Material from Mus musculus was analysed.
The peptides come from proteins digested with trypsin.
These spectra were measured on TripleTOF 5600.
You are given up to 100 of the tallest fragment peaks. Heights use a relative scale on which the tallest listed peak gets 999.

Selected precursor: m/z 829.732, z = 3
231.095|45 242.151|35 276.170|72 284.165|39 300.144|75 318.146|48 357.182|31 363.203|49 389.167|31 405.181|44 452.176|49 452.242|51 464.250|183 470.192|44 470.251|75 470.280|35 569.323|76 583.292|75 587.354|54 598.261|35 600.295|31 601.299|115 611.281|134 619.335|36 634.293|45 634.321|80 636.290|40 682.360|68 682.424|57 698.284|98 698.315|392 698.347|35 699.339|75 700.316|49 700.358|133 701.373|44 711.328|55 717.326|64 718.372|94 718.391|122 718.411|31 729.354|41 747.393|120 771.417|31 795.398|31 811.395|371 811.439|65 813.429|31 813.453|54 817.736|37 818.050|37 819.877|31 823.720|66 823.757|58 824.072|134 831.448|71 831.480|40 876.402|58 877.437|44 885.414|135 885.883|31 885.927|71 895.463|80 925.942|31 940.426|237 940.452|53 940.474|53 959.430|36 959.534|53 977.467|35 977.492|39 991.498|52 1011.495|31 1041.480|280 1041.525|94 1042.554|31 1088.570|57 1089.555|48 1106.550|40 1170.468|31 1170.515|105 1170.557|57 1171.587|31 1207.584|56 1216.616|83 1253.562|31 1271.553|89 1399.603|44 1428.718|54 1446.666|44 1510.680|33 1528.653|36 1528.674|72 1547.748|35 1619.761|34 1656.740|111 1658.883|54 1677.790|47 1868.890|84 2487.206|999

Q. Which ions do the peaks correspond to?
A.
mz,ion
276.170,y2 +TR
363.203,y3 +S
464.250,y4 +T
611.281,y5 +M(+15.99)
698.315,y6 +S
811.395,y7 +I
940.452,y8 +E
1041.480,y9 +T
1170.515,y10 +E
636.290,y11++ +T
700.316,y13++ +GA
1528.674,y14 +E
1656.740,y15 +Q
885.414,y16++ +L
1868.890,y17 +V
991.498,y18++ +L
318.146,b3 +MSV
405.181,b4 +S
718.372,b7 +TLV
831.480,b8 +L
959.534,b9 +Q
1088.570,b10 +E
1216.616,b12 +GA
1547.748,b15 +TET
977.492,y9-CH4SO
1207.584,y11-CH4SO
1253.562,y11-H2O
1510.680,y14-H2O
819.877,y15-H2O++
876.402,y16-H2O++
925.942,y17-H2O++
601.299,b6-H2O
700.358,b7-H2O
813.453,b8-H2O
1428.718,b14-H2O
823.720,precursor-H2O+++
824.072,precursor-NH3+++
2487.206,precursor
231.095,int(TE)
242.151,int(LQ)

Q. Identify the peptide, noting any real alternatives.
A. MSVSTLVLQEGATETEISM(+15.99)TSTR - 0.99

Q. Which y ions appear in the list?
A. y2, y3, y4, y5, y6, y7, y8, y9, y10, y11, y13, y14, y15, y16, y17 and y18.

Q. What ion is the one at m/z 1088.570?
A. m/z 1088.570 corresponds to b10, i.e. the first 10 residues (MSVSTLVLQE), charge 1+.

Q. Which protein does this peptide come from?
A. Protein AMBP (Ambp, Q07456), residues 62 to 84.